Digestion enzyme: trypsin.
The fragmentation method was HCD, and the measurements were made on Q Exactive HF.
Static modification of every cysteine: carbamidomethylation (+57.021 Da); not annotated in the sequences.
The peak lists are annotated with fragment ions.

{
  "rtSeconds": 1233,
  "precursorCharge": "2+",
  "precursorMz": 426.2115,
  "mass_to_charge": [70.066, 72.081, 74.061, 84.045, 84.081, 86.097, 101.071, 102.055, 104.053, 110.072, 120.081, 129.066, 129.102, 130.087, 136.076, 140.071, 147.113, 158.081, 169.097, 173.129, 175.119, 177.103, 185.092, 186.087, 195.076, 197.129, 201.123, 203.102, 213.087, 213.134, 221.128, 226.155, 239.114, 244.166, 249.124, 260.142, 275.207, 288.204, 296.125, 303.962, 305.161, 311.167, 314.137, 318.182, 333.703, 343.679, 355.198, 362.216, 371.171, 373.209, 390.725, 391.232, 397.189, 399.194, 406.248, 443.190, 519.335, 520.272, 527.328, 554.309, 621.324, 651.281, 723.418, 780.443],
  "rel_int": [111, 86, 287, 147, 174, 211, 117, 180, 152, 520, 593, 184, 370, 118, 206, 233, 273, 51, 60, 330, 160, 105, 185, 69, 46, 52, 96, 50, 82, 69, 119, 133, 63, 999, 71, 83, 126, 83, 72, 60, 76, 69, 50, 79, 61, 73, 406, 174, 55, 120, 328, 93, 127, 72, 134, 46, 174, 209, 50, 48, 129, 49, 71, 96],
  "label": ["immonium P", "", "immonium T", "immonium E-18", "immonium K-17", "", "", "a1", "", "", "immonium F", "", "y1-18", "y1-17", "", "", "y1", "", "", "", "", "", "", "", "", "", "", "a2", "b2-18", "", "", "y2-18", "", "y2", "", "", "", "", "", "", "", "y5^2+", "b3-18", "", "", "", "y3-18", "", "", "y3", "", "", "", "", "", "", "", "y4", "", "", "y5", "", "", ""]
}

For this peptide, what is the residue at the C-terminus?
That is lysine (K).

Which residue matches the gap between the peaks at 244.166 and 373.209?
gap=129.043; residue=glutamate (E); residue mass=129.043

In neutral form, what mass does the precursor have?
850.408 Da = 2 × (m/z − 1.00728).

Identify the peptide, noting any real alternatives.
ETTFEPK (very strong)
Apparently also in the isolation window: AGGFLMKK, charge 2, m/z 426.24; its peaks: b2 129.066, b3 186.087, y2 275.207, y3 406.248, y4 519.335, y6 723.418, y7 780.443